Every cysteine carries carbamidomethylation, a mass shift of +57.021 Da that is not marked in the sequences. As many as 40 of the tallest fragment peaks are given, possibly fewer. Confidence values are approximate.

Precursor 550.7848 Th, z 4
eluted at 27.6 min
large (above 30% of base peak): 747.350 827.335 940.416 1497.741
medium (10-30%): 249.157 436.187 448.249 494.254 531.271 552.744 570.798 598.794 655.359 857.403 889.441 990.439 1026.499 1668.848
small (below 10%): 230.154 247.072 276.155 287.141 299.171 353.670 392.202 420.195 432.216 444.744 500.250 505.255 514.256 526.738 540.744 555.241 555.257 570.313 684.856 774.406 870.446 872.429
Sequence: YLNAAGIEAASIHGDKTQGQR
Confidence: tentative, 60%
Next best: none in contention
Observed mass: 2199.110 Da
Assigned peaks: 249.157 a2, 684.856 b14^2+, 872.429 y8-NH3, 889.441 y8, 1026.499 y9, 1497.741 y14

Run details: The sample material stems from Caulobacter vibrioides NA1000. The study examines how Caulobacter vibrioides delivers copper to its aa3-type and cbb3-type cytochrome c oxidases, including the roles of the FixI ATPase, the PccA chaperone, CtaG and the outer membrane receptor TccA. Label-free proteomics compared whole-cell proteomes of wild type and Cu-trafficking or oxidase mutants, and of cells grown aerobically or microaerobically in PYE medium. The sample: strain: NA1000; material: whole cells. Peptides were produced with trypsin as the protease. Source instrument: timsTOF Pro.